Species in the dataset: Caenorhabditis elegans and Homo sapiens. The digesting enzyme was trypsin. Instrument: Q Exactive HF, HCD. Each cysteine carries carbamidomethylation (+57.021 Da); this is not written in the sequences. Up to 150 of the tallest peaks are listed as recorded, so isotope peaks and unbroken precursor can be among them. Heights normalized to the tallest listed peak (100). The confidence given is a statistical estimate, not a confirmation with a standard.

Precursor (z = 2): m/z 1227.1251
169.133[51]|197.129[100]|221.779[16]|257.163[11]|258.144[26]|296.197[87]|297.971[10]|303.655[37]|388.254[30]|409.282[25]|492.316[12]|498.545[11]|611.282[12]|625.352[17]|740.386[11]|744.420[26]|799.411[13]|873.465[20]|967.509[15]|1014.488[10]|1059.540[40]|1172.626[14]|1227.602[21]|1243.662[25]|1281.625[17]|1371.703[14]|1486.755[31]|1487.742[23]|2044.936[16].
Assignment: PVVLTDDQVDQALWEEQVLQK 0.99
Theoretical neutral mass: 2452.2486 Da
Error: -5.3 ppm
Bonds covered: 13 of 20
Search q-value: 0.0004
Species: Homo sapiens
Observed mass: 2452.236 Da
Explained peaks: a2 (169.133); b2 (197.129); y2-NH3 (258.144); b3 (296.197); y3 (388.254); b4 (409.282); b5-H2O (492.316); b6 (625.352); b7 (740.386); y6 (744.420); y7 (873.465); b9 (967.509); y17-NH3++ (1014.488); y8 (1059.540); y9 (1172.626); y10 (1243.662); b12 (1281.625); y11 (1371.703); y12 (1486.755)